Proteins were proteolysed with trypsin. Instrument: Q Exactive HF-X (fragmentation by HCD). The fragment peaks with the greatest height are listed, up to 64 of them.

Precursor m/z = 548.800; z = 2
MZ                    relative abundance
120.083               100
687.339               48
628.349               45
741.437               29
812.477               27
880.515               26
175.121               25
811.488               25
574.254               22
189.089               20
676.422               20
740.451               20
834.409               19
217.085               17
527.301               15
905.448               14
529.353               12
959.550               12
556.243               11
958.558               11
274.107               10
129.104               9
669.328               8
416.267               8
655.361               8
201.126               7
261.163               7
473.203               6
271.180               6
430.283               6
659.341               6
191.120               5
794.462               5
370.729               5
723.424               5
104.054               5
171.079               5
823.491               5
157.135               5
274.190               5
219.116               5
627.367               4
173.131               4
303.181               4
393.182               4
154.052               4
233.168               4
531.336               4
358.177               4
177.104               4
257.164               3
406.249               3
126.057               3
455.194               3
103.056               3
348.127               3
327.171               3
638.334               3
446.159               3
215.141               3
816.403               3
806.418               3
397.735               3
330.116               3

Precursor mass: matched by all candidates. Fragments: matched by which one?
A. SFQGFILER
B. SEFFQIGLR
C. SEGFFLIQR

C.

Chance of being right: 0.99
Assignments:
mz,ion
175.121,y1
303.181,y2
416.267,y3
529.353,y4
676.422,y5
823.491,y6
880.515,y7
217.085,b2
274.107,b3
905.448,b8-NH3
189.089,a2
120.083,imm(F)